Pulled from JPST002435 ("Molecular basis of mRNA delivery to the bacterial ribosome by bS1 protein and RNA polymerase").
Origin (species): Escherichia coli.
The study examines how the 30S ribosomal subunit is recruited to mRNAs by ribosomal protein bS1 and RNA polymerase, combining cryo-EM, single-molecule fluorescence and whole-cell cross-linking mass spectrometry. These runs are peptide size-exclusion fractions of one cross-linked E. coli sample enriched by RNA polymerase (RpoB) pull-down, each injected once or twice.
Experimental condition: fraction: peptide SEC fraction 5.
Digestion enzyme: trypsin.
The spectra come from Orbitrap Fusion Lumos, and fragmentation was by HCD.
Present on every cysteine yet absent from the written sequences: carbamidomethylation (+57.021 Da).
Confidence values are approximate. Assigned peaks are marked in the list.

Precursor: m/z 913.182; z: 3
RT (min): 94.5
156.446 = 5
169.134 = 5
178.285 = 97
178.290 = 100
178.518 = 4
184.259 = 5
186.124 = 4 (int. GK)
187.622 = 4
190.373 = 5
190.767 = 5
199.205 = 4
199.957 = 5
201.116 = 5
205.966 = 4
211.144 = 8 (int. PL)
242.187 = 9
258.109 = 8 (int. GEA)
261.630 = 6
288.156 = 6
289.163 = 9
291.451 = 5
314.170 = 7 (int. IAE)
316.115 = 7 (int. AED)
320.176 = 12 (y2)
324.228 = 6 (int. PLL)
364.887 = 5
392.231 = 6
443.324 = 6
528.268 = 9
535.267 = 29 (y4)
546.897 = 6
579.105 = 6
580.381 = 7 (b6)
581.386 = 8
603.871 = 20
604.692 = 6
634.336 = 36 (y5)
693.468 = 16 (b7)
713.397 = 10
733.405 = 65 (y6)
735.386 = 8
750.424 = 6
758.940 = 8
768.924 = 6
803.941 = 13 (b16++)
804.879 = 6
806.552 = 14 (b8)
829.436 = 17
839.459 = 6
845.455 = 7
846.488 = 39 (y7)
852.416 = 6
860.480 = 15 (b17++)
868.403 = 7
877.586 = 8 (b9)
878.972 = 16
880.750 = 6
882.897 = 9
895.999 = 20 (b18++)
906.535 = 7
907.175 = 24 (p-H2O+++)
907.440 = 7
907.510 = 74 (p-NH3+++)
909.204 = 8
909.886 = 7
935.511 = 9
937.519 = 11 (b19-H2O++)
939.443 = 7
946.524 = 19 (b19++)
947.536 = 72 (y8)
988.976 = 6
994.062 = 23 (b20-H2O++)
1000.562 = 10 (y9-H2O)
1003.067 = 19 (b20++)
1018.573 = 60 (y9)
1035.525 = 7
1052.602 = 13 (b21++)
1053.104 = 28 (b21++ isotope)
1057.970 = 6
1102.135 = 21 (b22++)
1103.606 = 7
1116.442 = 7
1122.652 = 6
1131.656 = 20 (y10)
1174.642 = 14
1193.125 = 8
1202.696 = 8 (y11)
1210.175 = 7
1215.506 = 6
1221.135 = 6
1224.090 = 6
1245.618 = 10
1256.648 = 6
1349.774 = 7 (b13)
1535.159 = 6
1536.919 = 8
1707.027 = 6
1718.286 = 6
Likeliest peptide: AGKPLLIIAEDVEGEALATLVVNTMR[Methyl] 0.85
Chemical formula: C121H209N31O38S | Matched intensity: 53% | Cleavages seen: 14 of 25 | Species: Escherichia coli | Precursor neutral mass: 2736.524 Da